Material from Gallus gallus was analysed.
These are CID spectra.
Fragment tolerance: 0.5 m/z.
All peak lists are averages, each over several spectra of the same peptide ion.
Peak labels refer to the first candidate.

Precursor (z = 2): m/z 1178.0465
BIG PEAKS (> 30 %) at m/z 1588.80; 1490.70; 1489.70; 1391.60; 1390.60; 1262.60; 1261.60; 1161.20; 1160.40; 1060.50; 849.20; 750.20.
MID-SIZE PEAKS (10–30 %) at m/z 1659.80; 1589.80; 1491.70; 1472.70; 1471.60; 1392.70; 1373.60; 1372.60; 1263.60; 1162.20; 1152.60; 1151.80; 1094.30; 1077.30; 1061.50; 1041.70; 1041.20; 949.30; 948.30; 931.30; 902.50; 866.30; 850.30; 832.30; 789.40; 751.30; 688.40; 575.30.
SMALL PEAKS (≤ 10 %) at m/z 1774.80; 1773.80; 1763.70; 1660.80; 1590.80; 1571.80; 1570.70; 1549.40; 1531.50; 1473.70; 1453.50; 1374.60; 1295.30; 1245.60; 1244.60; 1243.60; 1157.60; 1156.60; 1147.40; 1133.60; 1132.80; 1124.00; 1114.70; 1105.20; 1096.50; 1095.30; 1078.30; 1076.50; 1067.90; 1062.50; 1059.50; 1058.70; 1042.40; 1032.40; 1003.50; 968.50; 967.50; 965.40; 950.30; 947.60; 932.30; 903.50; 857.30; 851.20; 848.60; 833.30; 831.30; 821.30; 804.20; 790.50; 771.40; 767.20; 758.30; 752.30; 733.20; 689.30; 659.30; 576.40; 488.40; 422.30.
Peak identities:
* 1489.70 = y14
* 1390.60 = y13
* 1490.70 = y14 isotope
* 1261.60 = y12
* 750.20 = b6-17
* 1391.60 = y13 isotope
* 849.20 = b7-17
* 1262.60 = y12 isotope
* 1060.50 = y10
* 1588.80 = y15
* 789.40 = y7
* 948.30 = b8-17
* 575.30 = y5
* 1589.80 = y15 isotope
* 1372.60 = y13-18
* 751.30 = b6-17 isotope
* 1472.70 = y14-17
* 1061.50 = y10 isotope
* 1041.20 = y19^2+
* 850.30 = b7-17 isotope
* 1077.30 = b9-17
* 902.50 = y8
* 1659.80 = y16
* 688.40 = y6
* 1094.30 = b9
* 866.30 = b7
* 949.30 = b8-17 isotope
* 965.40 = b8
* 1660.80 = y16 isotope
* 1244.60 = y12-17
* 790.50 = y7 isotope
* 967.50 = y18^2+
* 1773.80 = y17
* 1243.60 = y12-18
* 1473.70 = y14-17 isotope
* 1156.60 = y11-18
* 1003.50 = y9
* 1774.80 = y17 isotope
* 903.50 = y8 isotope
* 689.30 = y6 isotope
* 1078.30 = b9-17 isotope
* 1095.30 = b9 isotope
* 576.40 = y5 isotope
* 1571.80 = y15-17
* 1763.70 = b16-17
* 771.40 = y7-18
* 1453.50 = b13
* 1570.70 = y15-18
* 1245.60 = y12-17 isotope
* 767.20 = b6
Best candidate: C[Carbamidomethyl]NFC[Carbamidomethyl]NAVVESNGTLTLSHFGK - 0.99
Elemental formula: C100H155N29O33S2 | Monoisotopic mass: 2354.0784 Da | Intensity explained: 65% | Bond coverage: 14 of 20 | Source protein: Ovomucoid (P01005) | Species: Gallus gallus | Stretches of unproven order: C1-N2, S10-N11, S17-K21